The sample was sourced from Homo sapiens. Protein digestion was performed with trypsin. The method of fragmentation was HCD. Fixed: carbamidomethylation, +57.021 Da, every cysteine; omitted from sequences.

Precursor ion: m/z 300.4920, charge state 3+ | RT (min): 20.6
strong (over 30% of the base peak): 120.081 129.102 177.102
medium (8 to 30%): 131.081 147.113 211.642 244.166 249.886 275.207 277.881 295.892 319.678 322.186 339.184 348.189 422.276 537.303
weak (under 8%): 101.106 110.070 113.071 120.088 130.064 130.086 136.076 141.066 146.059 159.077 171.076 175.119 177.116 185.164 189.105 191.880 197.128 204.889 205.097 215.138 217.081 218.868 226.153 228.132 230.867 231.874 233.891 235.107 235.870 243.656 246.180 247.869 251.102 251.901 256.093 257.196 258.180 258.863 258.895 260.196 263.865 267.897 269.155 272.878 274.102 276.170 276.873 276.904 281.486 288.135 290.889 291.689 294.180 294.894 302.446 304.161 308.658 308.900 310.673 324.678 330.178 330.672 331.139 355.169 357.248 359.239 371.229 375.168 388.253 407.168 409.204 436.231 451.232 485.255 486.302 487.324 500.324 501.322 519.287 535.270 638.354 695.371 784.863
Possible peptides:
#1 GFGTDFKK [high]
PTMs: none
Monoisotopic mass: 898.4549 Da
Error: -0.8 ppm
Intensity explained: 59%
Backbone bonds with an ion: 7 of 7
Taxon: Homo sapiens
Observed mass: 898.454 Da
Residues whose order the peaks leave open: none
Fragment matches: 101.106: immonium K; 120.081: immonium F; 129.102: y1-18; 130.086: y1-17; 131.081: GT-28 internal; 141.066: GT-18 internal; 147.113: y1; 159.077: GT internal; 177.102: a2; 205.097: b2; 211.642: y3^2+; 217.081: TD internal; 256.093: GTD-18 internal; 257.196: y2-18; 258.180: y2-17; 269.155: y4^2+; 274.102: GTD internal; 275.207: y2; 276.170: FK internal; 281.486: y7^3+; 310.673: y5-18^2+; 319.678: y5^2+; 339.184: y6-18^2+; 348.189: y6^2+; 422.276: y3; 519.287: y4-18; 537.303: y4; 638.354: y5; 695.371: y6